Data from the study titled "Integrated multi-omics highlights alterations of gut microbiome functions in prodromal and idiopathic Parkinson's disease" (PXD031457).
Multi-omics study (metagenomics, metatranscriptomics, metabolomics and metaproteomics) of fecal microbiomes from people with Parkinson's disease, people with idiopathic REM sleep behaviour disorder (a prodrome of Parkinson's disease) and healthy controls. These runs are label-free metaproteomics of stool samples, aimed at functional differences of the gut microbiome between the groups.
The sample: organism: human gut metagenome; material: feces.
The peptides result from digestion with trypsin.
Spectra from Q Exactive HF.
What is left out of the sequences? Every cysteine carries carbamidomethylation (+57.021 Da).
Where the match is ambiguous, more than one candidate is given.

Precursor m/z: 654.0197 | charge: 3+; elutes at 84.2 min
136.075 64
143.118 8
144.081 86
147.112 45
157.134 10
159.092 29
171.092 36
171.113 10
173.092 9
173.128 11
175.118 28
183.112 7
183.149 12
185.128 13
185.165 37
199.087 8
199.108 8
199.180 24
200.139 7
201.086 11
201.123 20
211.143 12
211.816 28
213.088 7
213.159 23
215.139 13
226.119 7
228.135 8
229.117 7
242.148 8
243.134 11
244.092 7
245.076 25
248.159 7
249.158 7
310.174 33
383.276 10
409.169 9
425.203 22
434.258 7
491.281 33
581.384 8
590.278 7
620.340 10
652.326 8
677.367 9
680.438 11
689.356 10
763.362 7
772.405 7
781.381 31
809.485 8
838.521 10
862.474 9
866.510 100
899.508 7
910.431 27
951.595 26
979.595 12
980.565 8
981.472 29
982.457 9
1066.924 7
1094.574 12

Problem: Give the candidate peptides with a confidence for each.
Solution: IIRPTVEGLAEENIDYK
Confidence: almost certain

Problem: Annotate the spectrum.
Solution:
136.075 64 imm Y
143.118 8 ?
144.081 86 ?
147.112 45 y1
157.134 10 ?
159.092 29 ?
171.092 36 ?
171.113 10 ?
173.092 9 ?
173.128 11 ?
175.118 28 ?
183.112 7 ?
183.149 12 ?
185.128 13 ?
185.165 37 ?
199.087 8 ?
199.108 8 ?
199.180 24 a2
200.139 7 ?
201.086 11 ?
201.123 20 ?
211.143 12 ?
211.816 28 ?
213.088 7 ?
213.159 23 ?
215.139 13 ?
226.119 7 ?
228.135 8 ?
229.117 7 ?
242.148 8 int. GLA
243.134 11 ?
244.092 7 ?
245.076 25 ?
248.159 7 ?
249.158 7 ?
310.174 33 y2
383.276 10 b3
409.169 9 ?
425.203 22 y3
434.258 7 ?
491.281 33 ?
581.384 8 b5
590.278 7 ?
620.340 10 ?
652.326 8 y5
677.367 9 ?
680.438 11 b6
689.356 10 ?
763.362 7 y6-H2O
772.405 7 ?
781.381 31 y6
809.485 8 b7
838.521 10 a8
862.474 9 ?
866.510 100 b8
899.508 7 ?
910.431 27 y7
951.595 26 a9
979.595 12 b9
980.565 8 ?
981.472 29 y8
982.457 9 ?
1066.924 7 ?
1094.574 12 y9

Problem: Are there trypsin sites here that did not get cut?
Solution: No.

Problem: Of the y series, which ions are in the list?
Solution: y1, y2, y3, y5, y6, y7, y8 and y9.

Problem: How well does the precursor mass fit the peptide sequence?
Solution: m/z (calc) = 654.0177; error = +3.0 ppm.